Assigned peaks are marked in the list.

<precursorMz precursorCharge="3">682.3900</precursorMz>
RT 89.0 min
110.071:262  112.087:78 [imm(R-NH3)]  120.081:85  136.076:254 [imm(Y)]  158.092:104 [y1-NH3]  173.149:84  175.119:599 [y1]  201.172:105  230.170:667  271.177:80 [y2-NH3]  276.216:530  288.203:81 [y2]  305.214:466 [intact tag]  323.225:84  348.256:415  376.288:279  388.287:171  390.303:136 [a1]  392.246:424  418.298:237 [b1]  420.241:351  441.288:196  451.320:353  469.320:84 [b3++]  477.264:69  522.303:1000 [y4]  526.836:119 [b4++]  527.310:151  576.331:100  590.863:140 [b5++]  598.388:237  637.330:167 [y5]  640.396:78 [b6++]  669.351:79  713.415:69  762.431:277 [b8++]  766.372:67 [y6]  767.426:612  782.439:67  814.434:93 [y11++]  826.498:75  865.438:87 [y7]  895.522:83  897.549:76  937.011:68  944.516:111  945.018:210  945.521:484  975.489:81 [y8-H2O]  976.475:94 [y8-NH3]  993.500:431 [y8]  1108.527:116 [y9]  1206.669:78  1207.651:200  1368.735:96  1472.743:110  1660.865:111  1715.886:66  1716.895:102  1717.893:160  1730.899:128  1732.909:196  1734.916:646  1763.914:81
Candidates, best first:
- [+304.2071]-ISK[+304.2071]DQVEDYALR [almost certain, 99%]
Mods: a TMTpro tag on the N-terminus and a TMTpro tag on K3 | Mass error: +1.5 ppm | Cleavages seen: 9 of 11 | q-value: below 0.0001 | Protein: Methionine synthase (MTR, Q99707) | Organism: Homo sapiens | Stretches of unproven order: S2-K3, Y9-A10

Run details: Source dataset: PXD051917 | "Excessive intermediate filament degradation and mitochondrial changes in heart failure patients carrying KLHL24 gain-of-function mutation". Sample organism: Homo sapiens. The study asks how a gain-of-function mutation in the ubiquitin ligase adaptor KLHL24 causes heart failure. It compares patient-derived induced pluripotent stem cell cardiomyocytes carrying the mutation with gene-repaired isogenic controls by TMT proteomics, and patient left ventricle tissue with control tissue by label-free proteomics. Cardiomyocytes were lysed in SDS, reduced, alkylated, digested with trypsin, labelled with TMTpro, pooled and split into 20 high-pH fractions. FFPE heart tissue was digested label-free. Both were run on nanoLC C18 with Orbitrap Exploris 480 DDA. The enzyme used for digestion was trypsin. Run on Orbitrap Exploris 480, fragmented with HCD.